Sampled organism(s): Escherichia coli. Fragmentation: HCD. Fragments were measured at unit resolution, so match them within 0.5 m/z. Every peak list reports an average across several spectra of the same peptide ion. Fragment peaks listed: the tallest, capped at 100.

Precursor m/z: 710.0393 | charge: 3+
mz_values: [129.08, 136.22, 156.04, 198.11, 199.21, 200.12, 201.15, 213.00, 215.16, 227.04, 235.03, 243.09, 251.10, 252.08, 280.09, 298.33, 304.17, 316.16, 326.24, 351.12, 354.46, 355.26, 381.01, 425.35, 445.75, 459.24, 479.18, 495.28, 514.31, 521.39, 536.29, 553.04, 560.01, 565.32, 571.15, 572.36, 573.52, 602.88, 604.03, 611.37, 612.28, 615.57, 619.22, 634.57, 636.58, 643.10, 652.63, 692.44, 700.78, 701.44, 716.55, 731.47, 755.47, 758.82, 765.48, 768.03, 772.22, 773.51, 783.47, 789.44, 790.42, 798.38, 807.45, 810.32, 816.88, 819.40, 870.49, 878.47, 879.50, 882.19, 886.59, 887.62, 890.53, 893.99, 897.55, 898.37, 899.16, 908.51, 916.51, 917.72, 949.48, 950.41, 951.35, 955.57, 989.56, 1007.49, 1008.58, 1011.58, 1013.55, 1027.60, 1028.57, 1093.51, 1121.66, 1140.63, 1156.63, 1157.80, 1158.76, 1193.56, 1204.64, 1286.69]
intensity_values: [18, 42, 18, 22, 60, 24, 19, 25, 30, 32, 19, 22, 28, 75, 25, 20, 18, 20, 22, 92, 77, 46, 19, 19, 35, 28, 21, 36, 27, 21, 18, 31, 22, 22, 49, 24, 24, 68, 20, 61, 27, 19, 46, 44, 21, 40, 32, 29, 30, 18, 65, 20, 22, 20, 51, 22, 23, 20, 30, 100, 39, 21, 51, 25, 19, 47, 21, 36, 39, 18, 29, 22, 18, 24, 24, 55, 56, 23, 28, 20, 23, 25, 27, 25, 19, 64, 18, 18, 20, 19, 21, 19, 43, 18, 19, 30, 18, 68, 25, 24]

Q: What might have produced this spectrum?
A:
* DPLPGAQQTVNTVVPPSLSAH 99%

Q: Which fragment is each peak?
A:
y(1) 156.04
y(2) 227.04
y(5) 514.31
y(6) 611.37
y(11) 1121.66
b(3) 326.24
b(9) 908.51
b(9)-H2O 890.53
b(12)-H2O 1204.64
b(12)-H2O++ 602.88
b(18)-H2O++ 899.16
b(10)-H2O++ or y(10)-H2O++ 495.28
b(13)-H2O++ or y(13)-H2O++ 652.63
y(15)++ or b(8)-H2O 789.44
y(8) or b(8) 807.45
b(10)-H2O or y(10)-H2O 989.56
y(6) iso1 612.28